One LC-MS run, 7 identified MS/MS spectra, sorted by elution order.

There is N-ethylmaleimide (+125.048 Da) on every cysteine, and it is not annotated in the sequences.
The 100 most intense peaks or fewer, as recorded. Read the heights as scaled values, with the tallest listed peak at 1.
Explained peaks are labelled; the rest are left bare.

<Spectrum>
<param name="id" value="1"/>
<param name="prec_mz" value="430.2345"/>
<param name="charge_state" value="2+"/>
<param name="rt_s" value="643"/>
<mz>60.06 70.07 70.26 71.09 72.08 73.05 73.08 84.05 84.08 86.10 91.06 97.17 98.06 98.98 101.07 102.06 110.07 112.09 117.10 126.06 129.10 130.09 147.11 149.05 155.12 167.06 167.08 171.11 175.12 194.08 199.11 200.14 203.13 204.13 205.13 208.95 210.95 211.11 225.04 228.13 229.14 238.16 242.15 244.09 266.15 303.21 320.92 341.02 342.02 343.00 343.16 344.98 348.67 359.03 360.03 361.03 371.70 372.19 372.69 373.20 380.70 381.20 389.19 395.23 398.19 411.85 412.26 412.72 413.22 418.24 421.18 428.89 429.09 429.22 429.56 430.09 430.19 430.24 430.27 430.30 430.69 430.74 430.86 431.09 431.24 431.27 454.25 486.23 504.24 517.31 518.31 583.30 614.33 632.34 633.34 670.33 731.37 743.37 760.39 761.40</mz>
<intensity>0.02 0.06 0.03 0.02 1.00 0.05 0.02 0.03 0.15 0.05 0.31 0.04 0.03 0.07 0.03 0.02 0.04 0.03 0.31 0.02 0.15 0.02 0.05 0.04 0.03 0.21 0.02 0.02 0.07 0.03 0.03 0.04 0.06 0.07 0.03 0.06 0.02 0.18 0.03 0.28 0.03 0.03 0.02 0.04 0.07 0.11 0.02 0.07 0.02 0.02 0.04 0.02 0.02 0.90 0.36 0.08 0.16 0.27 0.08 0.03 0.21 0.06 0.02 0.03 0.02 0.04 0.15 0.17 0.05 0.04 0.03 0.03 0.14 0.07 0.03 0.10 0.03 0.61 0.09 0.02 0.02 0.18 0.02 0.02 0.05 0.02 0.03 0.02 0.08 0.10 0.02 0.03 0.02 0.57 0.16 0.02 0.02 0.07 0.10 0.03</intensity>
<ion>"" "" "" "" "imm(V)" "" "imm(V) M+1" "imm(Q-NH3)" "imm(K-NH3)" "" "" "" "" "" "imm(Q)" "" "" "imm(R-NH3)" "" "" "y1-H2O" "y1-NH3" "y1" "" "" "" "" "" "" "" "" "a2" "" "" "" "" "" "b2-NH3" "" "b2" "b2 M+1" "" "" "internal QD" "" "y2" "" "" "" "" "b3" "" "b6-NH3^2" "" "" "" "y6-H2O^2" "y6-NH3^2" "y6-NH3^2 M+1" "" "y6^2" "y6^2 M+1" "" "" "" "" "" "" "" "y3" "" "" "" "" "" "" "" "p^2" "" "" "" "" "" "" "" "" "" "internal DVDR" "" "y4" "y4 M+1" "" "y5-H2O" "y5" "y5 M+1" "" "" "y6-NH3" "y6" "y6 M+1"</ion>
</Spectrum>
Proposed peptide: VQDVDRK [high]

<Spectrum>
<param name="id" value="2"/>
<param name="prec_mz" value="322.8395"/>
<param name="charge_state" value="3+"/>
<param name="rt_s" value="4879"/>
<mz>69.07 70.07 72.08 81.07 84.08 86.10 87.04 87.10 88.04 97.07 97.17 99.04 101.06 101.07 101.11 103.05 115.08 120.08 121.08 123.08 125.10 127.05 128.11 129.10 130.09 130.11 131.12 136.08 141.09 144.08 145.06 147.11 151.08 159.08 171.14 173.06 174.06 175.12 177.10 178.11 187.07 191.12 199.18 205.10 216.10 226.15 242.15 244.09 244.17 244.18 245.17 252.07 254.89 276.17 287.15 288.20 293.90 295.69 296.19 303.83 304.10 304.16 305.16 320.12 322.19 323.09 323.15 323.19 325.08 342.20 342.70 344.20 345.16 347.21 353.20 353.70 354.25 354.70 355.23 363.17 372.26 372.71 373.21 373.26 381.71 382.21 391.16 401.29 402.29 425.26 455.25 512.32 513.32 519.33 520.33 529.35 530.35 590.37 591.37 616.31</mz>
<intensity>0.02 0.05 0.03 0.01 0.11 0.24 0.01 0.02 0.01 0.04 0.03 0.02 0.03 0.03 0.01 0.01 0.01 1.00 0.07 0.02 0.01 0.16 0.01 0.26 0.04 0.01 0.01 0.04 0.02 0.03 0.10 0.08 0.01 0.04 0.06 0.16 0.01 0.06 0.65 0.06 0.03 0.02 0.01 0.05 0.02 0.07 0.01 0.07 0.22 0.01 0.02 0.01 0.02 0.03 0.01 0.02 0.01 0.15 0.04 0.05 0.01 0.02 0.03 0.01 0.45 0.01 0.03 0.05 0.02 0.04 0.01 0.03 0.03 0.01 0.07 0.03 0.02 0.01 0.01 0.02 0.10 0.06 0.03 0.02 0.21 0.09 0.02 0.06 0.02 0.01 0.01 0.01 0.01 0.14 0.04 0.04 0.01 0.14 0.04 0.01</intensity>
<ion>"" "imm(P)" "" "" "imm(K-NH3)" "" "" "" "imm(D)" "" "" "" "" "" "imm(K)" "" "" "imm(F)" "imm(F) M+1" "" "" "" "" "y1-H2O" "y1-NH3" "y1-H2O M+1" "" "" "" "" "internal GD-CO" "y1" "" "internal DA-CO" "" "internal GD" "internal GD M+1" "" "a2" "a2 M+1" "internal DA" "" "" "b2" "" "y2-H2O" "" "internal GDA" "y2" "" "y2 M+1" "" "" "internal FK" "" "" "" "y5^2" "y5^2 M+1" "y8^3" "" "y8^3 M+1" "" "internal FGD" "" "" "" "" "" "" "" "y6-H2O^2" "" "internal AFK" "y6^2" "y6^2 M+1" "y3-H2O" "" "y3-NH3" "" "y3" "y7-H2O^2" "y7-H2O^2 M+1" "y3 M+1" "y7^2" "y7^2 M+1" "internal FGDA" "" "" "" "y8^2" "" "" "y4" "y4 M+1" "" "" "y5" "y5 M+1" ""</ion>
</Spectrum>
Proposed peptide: GFGDAFKPK [high]

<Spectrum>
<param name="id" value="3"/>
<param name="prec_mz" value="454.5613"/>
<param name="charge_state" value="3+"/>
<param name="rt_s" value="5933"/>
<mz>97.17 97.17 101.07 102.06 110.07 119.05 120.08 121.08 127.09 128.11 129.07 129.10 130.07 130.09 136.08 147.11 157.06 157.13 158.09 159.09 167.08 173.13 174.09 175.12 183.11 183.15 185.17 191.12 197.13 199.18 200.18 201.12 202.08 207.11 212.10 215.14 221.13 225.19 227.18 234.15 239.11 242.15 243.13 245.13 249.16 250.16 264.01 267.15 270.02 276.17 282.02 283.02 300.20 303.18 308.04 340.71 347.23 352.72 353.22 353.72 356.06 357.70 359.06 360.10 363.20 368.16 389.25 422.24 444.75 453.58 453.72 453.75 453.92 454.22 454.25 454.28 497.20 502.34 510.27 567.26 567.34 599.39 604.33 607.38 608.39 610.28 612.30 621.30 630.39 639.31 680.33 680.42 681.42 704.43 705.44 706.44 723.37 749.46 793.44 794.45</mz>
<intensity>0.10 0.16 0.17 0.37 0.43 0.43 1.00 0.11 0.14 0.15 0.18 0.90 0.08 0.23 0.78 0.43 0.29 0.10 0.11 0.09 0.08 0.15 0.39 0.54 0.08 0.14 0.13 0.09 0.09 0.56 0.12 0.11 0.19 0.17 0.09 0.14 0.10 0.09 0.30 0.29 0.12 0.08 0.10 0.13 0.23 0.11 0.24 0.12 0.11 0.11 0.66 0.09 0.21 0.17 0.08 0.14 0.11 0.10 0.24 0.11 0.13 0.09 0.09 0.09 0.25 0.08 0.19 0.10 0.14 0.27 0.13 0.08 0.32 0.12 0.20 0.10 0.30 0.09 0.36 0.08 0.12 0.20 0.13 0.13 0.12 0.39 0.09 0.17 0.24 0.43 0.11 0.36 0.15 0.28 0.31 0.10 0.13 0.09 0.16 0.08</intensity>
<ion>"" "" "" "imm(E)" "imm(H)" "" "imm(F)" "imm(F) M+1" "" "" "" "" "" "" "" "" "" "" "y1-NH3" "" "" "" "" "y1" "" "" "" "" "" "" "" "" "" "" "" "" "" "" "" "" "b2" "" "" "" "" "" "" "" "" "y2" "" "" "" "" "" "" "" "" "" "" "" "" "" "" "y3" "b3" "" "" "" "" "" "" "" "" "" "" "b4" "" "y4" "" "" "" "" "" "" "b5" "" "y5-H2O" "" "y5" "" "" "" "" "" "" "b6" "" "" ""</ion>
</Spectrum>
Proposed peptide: THEEIIEFSTR [high]

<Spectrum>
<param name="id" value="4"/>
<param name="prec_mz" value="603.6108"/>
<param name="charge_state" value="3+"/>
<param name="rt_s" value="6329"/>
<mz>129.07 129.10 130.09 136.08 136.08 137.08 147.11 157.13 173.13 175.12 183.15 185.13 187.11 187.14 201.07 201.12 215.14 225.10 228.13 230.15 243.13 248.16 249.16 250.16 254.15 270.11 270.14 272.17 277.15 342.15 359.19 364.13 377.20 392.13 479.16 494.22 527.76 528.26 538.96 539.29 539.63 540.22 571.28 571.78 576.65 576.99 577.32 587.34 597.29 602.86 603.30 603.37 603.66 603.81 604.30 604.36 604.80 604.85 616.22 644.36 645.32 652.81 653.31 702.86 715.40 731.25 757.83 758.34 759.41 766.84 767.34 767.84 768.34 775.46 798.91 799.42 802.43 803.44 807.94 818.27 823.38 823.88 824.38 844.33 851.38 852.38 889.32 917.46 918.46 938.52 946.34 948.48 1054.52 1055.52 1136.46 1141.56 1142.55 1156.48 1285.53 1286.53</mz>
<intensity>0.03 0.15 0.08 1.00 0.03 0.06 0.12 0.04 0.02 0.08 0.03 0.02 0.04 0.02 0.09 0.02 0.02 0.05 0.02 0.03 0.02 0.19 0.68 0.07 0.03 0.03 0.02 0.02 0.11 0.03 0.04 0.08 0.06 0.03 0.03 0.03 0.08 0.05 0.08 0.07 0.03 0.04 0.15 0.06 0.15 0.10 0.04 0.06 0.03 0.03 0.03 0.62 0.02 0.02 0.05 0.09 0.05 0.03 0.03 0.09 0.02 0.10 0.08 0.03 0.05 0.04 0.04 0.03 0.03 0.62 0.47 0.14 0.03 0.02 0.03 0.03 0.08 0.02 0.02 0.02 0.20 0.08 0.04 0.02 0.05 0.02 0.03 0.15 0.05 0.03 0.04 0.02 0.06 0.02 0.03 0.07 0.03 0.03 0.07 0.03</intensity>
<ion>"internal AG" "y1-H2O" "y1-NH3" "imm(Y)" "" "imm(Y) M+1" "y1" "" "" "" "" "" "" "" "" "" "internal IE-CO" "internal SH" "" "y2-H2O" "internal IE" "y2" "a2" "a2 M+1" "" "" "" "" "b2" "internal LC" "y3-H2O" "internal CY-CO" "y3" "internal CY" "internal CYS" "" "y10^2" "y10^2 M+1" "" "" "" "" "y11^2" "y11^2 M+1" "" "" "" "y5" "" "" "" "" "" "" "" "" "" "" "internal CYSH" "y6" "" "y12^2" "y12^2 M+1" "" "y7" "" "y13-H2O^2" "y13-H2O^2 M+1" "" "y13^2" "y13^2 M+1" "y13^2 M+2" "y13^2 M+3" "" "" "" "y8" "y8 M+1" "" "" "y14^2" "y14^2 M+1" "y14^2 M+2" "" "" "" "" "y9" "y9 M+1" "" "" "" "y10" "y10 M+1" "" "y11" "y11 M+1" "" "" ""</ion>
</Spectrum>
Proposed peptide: YLCYSHDSAGPIETK [high]

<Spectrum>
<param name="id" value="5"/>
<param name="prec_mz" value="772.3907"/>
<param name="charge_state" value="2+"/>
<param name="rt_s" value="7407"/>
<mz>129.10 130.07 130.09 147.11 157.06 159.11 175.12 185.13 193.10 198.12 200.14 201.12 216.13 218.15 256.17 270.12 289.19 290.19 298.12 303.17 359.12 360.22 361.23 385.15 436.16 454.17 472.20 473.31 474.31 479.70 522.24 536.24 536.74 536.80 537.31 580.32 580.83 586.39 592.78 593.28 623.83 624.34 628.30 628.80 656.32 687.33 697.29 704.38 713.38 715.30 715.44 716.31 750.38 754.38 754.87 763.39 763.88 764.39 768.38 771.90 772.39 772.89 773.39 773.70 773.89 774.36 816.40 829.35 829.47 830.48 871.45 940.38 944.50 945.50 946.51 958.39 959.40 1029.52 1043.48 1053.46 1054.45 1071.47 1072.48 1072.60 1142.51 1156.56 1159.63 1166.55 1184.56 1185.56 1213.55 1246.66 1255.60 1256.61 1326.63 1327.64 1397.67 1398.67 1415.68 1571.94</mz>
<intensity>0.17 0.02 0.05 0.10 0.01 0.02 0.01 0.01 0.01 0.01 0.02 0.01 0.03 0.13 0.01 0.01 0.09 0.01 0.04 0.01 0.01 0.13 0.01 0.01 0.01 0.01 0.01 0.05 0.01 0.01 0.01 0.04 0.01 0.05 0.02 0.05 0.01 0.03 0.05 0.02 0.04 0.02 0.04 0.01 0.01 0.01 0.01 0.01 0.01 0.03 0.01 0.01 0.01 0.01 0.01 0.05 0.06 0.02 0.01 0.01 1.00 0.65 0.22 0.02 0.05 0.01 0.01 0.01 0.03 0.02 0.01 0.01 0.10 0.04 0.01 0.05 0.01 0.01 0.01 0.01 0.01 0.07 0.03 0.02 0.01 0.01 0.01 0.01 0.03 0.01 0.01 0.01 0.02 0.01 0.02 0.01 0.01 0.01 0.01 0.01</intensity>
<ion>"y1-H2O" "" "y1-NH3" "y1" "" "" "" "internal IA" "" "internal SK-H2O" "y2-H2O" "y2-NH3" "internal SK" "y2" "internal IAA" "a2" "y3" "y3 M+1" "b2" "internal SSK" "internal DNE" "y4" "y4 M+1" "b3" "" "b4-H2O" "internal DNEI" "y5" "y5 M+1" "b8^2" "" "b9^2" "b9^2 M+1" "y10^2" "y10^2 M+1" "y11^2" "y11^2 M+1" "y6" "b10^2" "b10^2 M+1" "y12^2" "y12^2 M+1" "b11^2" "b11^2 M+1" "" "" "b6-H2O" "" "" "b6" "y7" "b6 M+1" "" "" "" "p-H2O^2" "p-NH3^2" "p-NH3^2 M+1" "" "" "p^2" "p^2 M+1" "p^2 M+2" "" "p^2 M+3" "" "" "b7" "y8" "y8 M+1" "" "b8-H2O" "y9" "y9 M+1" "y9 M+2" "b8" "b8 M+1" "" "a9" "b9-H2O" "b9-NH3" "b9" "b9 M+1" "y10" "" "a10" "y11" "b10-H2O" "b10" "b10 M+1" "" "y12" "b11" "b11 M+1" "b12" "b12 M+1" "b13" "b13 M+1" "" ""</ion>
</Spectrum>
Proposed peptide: (-17.03)-QWSSKDNEIIAAAK [high]

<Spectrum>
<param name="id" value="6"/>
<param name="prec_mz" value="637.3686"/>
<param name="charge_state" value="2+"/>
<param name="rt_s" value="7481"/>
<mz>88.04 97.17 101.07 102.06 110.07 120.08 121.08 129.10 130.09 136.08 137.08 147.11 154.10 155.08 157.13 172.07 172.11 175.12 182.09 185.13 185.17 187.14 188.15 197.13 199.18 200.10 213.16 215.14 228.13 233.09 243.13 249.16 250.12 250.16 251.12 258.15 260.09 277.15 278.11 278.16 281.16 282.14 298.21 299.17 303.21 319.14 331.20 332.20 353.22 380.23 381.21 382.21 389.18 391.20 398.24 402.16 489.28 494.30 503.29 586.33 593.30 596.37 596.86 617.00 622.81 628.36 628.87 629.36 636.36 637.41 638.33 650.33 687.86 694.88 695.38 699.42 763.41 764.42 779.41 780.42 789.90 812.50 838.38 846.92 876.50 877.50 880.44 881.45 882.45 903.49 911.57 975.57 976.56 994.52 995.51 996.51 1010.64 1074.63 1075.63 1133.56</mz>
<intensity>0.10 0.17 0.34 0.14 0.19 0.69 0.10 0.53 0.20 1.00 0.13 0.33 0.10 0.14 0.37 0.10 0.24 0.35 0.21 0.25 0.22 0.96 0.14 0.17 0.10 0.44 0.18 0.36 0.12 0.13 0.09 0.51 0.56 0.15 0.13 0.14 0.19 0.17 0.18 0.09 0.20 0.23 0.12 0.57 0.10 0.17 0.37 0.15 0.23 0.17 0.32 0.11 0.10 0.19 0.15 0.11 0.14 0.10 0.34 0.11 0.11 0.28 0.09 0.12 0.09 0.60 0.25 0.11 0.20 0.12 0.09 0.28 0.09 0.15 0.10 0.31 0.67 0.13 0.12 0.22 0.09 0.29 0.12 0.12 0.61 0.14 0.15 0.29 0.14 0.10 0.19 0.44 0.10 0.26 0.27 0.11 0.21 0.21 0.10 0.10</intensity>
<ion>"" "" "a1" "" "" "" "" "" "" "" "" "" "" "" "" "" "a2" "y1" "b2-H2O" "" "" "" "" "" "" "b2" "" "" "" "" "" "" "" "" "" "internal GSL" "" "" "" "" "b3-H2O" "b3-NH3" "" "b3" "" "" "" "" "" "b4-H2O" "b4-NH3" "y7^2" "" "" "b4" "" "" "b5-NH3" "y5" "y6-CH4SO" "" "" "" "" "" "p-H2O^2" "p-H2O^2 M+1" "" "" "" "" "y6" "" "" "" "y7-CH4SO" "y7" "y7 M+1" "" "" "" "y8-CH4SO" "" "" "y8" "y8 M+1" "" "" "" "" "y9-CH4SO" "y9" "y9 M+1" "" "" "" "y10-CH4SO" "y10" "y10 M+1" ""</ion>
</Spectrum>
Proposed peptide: QAVVILM(+15.99)GSLAR [high]

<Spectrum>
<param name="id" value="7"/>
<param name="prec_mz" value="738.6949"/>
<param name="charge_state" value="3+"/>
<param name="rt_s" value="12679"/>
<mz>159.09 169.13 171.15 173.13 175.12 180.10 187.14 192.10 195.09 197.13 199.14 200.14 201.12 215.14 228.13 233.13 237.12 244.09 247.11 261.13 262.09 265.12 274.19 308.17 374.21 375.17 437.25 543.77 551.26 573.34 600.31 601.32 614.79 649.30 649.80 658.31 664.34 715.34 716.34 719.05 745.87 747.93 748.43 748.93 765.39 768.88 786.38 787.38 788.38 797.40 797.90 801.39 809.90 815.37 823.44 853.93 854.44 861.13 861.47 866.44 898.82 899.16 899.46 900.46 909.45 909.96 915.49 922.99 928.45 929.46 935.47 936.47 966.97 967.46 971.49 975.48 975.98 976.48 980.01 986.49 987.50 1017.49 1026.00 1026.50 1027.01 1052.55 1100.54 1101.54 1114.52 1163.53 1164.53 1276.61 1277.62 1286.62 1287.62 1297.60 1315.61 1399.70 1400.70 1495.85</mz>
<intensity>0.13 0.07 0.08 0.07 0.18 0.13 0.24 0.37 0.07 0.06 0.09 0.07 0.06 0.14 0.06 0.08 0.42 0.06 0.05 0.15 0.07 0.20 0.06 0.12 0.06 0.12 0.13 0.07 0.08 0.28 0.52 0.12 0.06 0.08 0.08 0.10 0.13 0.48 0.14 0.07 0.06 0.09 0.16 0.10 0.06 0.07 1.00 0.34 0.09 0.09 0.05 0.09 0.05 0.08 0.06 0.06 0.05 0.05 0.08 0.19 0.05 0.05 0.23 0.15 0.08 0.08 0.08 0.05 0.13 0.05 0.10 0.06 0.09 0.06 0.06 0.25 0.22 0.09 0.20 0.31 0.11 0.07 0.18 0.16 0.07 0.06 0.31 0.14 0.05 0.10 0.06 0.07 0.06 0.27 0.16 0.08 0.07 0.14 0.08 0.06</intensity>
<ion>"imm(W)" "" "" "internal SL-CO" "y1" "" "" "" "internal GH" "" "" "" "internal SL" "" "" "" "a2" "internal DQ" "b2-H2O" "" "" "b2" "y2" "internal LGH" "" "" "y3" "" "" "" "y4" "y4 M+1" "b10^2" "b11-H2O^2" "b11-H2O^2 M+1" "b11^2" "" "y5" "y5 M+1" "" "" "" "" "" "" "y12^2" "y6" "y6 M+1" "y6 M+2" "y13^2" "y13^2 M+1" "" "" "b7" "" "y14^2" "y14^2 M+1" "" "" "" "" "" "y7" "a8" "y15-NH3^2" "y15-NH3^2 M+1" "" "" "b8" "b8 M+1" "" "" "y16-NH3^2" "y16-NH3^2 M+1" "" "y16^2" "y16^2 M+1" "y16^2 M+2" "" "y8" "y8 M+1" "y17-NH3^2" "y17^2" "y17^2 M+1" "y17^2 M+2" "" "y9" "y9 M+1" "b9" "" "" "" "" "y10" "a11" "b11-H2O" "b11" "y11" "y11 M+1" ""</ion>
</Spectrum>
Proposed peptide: YTDQLGHLWNSLADYYVR [high]

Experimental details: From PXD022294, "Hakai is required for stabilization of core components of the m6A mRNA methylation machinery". The sample comes from Drosophila melanogaster. The proteins were cleaved with trypsin. Tandem mass spectra were obtained on Q Exactive Plus by means of HCD fragmentation.